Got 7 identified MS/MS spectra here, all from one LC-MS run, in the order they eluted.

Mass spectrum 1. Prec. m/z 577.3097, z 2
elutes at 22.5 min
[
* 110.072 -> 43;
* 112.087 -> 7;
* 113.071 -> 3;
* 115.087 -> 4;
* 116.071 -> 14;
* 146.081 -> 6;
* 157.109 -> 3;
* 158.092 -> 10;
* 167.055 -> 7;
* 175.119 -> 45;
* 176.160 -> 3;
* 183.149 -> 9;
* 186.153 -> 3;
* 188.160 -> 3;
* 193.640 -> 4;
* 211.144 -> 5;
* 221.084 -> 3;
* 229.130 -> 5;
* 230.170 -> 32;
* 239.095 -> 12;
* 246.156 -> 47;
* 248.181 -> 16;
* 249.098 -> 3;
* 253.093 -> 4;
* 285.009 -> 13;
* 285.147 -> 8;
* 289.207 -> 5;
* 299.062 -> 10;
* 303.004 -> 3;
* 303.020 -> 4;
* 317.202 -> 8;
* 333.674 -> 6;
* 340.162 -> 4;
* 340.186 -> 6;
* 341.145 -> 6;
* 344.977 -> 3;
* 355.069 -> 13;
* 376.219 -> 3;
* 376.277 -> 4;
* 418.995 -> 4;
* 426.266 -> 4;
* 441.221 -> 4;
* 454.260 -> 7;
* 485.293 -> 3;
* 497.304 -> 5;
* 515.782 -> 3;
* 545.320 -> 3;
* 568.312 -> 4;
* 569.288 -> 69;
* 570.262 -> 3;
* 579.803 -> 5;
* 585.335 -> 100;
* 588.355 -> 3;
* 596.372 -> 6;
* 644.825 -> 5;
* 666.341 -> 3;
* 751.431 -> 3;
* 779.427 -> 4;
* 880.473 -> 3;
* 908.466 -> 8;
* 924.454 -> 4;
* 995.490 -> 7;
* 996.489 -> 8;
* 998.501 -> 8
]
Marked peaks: 110.072 immonium H, 112.087 immonium R-NH3, 157.109 y1-H2O, 158.092 y1-NH3, 175.119 y1, 183.149 internal PI-CO, 211.144 internal PI, 229.130 y2-NH3, 230.170 cleaved tag, 246.156 y2, 253.093 internal HD, 289.207 a1, 317.202 b1, 333.674 b4^2, 340.186 internal PIE, 426.266 a2, 454.260 b2, 568.312 precursor-H2O^2, 569.288 b3, 585.335 y5, 666.341 b4, 751.431 a5, 779.427 b5, 880.473 a6, 908.466 b6
Candidate peptides: {"[TMT6plex]-SHDPIEAR": "99%"}
Chemical formula: C46[13C]4H81N14[15N]O16
Order not fixed by the main ion series: none

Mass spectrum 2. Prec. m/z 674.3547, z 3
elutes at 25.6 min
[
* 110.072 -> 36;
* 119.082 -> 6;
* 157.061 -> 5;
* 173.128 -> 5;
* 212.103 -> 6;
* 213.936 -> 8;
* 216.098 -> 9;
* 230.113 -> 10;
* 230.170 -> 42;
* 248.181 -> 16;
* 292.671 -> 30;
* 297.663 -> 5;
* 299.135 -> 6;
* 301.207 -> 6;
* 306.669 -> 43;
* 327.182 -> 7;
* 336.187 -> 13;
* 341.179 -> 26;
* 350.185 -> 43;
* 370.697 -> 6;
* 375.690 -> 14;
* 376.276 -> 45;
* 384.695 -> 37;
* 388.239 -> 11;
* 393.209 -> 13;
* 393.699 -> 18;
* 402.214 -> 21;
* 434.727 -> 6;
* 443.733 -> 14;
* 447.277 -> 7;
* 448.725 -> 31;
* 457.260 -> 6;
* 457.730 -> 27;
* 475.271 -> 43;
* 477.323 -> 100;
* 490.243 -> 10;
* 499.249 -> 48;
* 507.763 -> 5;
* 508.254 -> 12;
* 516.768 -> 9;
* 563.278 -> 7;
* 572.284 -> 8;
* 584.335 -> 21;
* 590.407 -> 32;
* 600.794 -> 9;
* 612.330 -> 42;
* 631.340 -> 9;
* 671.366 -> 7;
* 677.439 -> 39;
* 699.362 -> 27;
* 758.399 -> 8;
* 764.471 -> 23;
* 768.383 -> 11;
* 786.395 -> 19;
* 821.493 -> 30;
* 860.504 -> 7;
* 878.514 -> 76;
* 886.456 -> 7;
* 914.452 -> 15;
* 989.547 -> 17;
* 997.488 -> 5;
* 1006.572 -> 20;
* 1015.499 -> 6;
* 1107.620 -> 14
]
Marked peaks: 110.072 immonium H, 212.103 internal QT-H2O, 216.098 internal SQ, 230.113 internal QT, 230.170 cleaved tag, 297.663 b4-H2O^2, 301.207 b1, 306.669 b4^2, 341.179 b5-H2O^2, 350.185 b5^2, 376.276 y1, 384.695 b6-H2O^2, 388.239 b2, 393.699 b6^2, 447.277 a3, 448.725 b7-H2O^2, 457.260 b3-H2O, 457.730 b7^2, 475.271 b3, 477.323 y2, 499.249 b8-H2O^2, 508.254 b8^2, 563.278 b9-H2O^2, 572.284 b9^2, 584.335 a4, 590.407 y3, 600.794 b10^2, 612.330 b4, 671.366 a5, 677.439 y4, 699.362 b5, 758.399 a6, 764.471 y5, 768.383 b6-H2O, 786.395 b6, 821.493 y6, 860.504 y7-H2O, 878.514 y7, 886.456 a7, 914.452 b7, 989.547 y8-NH3, 997.488 b8-H2O, 1006.572 y8, 1015.499 b8, 1107.620 y9
Candidate peptides: {"[TMT6plex]-ASSHSSQTQGGSSITK[TMT6plex]": "99%"}
Chemical formula: C77[13C]8H143N23[15N]2O31
Order not fixed by the main ion series: none

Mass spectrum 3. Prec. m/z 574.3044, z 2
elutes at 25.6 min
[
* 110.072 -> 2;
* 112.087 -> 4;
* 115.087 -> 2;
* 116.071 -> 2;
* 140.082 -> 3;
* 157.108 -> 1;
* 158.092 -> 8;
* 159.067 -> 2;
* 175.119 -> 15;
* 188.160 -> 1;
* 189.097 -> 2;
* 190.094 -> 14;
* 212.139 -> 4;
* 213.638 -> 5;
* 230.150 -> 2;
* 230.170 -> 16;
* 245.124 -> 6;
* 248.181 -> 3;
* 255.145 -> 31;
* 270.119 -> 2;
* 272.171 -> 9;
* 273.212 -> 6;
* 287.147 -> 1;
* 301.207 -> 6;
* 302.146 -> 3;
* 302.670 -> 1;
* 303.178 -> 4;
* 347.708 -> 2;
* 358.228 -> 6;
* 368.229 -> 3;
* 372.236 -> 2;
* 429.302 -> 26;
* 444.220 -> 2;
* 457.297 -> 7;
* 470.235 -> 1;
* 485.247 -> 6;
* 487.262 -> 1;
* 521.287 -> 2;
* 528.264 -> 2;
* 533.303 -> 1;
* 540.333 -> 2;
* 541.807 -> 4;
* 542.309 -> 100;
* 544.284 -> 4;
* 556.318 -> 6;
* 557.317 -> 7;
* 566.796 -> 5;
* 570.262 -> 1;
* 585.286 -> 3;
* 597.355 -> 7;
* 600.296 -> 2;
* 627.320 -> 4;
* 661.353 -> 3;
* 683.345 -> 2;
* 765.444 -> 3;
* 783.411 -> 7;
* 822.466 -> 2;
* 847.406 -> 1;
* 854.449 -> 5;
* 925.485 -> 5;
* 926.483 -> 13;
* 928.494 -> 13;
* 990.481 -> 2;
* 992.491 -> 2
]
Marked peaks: 112.087 immonium R-NH3, 157.108 y1-H2O, 158.092 y1-NH3, 175.119 y1, 230.170 cleaved tag, 245.124 y2-NH3, 273.212 a1, 301.207 b1, 302.146 y3-NH3, 358.228 b2, 429.302 a3, 457.297 b3, 470.235 y5-NH3, 487.262 y5, 540.333 b4-CH4SO, 542.309 precursor-CH4SO^2, 544.284 y6, 597.355 b5-CH4SO, 627.320 y7-CH4SO, 661.353 b5, 765.444 b7-CH4SO, 783.411 y9-CH4SO, 822.466 b8-CH4SO, 847.406 y9
Candidate peptides: {"[TMT6plex]-AGVM[Oxidation]GPAGSR": "99%"}
Chemical formula: C44[13C]4H83N14[15N]O15S
Order not fixed by the main ion series: P6-S9

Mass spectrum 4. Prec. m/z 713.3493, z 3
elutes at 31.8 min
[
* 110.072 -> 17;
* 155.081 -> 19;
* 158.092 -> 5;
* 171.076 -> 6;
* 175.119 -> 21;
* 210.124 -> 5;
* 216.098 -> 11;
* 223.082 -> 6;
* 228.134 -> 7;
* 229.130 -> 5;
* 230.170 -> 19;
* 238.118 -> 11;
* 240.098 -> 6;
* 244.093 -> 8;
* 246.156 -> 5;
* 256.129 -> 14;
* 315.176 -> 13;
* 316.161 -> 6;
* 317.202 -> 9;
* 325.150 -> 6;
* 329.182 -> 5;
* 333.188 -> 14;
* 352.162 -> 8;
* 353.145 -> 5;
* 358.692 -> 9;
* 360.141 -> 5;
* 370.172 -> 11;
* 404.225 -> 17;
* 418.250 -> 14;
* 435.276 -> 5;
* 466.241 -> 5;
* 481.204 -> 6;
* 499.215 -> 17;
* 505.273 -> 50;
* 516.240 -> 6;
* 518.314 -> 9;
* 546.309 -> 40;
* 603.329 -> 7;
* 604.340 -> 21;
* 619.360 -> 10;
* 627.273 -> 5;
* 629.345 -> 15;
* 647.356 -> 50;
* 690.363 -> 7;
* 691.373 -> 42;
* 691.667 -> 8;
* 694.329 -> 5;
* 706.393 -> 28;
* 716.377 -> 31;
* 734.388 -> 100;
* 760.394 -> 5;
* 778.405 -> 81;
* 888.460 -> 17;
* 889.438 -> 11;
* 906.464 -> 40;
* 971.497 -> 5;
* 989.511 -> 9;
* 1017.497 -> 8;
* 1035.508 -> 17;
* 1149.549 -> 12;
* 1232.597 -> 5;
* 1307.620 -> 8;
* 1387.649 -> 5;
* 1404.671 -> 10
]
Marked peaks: 155.081 internal PG, 158.092 y1-NH3, 175.119 y1, 216.098 internal TN, 229.130 y2-NH3, 230.170 cleaved tag, 238.118 internal PGT-H2O, 244.093 internal NE, 246.156 y2, 256.129 internal PGT, 315.176 y3-H2O, 316.161 y3-NH3, 317.202 b1, 333.188 y3, 370.172 internal PGTN, 404.225 y4, 418.250 b2, 499.215 internal PGTNE, 505.273 y5, 518.314 a3, 546.309 b3, 604.340 y6, 619.360 a4, 627.273 internal PGTNEQ, 629.345 b4-H2O, 647.356 b4, 691.373 y7, 694.329 y14-NH3^2, 706.393 a5, 716.377 b5-H2O, 734.388 b5, 760.394 y8-H2O, 778.405 y8, 888.460 b7, 889.438 y9-NH3, 906.464 y9, 971.497 b8-H2O, 989.511 b8, 1017.497 y10-H2O, 1035.508 y10, 1149.549 y11, 1232.597 b10, 1307.620 y13, 1387.649 y14-NH3, 1404.671 y14
Candidate peptides: {"[TMT6plex]-STQTSPGTNEQSSVTASAR": "99%"}
Chemical formula: C82[13C]4H145N26[15N]O36
Order not fixed by the main ion series: none

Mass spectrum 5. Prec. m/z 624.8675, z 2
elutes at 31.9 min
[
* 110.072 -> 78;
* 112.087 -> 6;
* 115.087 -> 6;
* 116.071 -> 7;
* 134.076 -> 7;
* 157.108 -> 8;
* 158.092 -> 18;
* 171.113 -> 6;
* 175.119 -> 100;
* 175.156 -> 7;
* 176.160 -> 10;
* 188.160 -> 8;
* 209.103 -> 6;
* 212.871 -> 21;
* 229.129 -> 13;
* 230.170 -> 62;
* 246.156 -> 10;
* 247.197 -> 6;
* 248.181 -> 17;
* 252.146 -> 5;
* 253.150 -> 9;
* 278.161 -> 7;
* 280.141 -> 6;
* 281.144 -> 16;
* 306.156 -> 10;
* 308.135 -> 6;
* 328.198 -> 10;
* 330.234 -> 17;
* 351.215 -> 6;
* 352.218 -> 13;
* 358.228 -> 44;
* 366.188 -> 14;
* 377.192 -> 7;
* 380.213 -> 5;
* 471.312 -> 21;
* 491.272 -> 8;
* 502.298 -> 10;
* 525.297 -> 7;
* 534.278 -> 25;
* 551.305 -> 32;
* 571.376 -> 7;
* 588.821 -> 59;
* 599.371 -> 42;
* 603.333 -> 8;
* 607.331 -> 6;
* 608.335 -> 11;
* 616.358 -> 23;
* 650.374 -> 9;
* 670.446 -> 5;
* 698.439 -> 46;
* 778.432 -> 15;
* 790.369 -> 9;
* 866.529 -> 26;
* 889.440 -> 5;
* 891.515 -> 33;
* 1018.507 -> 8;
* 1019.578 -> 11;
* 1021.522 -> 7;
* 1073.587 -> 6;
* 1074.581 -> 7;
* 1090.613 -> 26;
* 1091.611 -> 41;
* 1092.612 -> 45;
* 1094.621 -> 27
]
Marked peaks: 110.072 immonium H, 112.087 immonium R-NH3, 157.108 y1-H2O, 158.092 y1-NH3, 175.119 y1, 209.103 internal AH, 229.129 y2-NH3, 230.170 cleaved tag, 246.156 y2, 280.141 internal AHA, 306.156 internal PAH, 330.234 a1, 358.228 b1, 366.188 y3-NH3, 377.192 internal PAHA, 471.312 b2, 502.298 b7^2, 534.278 y5-NH3, 551.305 y5, 571.376 a3, 599.371 b3, 616.358 precursor-NH3^2, 650.374 y6, 670.446 a4, 698.439 b4, 778.432 y7, 866.529 b6, 891.515 y8
Candidate peptides: {"[TMT6plex]-QLQVPAHAR": "99%"}
Chemical formula: C52[13C]4H94N17[15N]O14
Order not fixed by the main ion series: P5-A6

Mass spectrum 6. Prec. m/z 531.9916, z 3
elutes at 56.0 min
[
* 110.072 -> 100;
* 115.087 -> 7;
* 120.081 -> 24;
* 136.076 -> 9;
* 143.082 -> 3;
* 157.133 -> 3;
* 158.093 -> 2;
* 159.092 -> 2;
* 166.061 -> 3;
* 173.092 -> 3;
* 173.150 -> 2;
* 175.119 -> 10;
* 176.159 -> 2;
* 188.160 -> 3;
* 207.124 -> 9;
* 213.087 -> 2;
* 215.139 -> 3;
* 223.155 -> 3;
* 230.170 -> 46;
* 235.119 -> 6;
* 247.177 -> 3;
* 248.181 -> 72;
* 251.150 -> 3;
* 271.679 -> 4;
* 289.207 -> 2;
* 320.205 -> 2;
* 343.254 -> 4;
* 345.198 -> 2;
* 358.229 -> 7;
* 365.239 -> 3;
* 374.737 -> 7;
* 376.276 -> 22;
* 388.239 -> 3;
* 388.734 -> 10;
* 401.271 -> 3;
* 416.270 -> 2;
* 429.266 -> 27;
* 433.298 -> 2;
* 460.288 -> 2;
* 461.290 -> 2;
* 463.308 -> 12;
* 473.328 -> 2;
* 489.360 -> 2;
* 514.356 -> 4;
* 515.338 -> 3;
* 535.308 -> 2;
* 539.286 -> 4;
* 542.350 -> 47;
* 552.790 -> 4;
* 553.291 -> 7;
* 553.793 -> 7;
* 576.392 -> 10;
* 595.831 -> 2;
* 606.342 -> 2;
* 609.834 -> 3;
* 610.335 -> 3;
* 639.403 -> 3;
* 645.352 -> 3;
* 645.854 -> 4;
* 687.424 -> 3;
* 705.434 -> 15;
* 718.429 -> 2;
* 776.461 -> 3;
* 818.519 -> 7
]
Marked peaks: 110.072 immonium H, 207.124 internal PH-CO, 223.155 y2-H2O^2, 230.170 cleaved tag, 235.119 internal PH, 251.150 internal HI, 358.229 b1, 376.276 y1, 388.734 b5^2, 401.271 a2, 429.266 b2, 461.290 internal LPHI, 463.308 y2, 514.356 a3, 542.350 b3, 576.392 y3, 639.403 b4, 687.424 y4-H2O, 705.434 y4, 776.461 b5, 818.519 y5
Candidate peptides: {"[TMT6plex]-QALPHIELSK[TMT6plex]": "99%"}
Chemical formula: C67[13C]8H126N16[15N]2O19
Order not fixed by the main ion series: none

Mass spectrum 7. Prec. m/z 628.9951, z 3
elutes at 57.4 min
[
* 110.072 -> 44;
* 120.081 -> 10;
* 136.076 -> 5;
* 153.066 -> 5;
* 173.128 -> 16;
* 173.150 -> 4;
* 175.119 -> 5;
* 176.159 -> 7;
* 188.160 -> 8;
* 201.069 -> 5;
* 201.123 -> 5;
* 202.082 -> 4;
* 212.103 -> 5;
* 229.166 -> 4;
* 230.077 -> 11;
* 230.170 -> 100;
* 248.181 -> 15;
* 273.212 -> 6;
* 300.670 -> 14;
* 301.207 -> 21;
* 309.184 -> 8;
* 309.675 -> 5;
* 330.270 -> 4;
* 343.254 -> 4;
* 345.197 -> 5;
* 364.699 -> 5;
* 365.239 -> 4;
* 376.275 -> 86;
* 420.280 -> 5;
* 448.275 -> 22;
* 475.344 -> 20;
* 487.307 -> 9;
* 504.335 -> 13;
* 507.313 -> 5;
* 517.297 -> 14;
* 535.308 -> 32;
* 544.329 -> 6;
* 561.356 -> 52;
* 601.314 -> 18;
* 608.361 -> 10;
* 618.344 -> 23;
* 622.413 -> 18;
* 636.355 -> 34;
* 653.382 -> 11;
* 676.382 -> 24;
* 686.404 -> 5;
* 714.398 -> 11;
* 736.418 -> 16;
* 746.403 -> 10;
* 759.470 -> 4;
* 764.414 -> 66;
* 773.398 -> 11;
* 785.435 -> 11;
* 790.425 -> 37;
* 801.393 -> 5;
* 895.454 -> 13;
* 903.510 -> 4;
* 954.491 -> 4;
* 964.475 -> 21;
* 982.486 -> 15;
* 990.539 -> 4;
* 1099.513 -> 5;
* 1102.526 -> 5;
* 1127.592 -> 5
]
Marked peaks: 120.081 immonium F, 173.128 internal SI-CO, 201.123 internal SI, 202.082 internal ND-CO, 230.077 internal ND, 230.170 cleaved tag, 273.212 a1, 301.207 b1, 376.275 y1, 420.280 a2, 448.275 b2, 487.307 y2-NH3, 504.335 y2, 507.313 a3, 517.297 b3-H2O, 535.308 b3, 544.329 y3-NH3, 561.356 y3, 608.361 a4, 618.344 b4-H2O, 636.355 b4, 676.382 y4, 736.418 a5, 746.403 b5-H2O, 764.414 b5, 773.398 y5-NH3, 790.425 y5, 895.454 b6, 903.510 y6, 954.491 a7, 964.475 b7-H2O, 982.486 b7, 990.539 y7
Candidate peptides: {"[TMT6plex]-AFSTQMSINDGQK[TMT6plex]": "99%"}
Chemical formula: C75[13C]8H135N19[15N]2O26S
Order not fixed by the main ion series: none

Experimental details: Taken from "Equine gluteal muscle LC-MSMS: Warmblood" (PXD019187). Derived from Equus caballus. Experimental condition: strain: Warmblood; material: gluteus medius muscle; mixed groups: myofibrillar myopathy and control horses in one TMT10 set; extract: RIPA buffer protein extract, tryptic peptides. Enzymatic digestion was performed using trypsin. Data acquired on Q Exactive HF.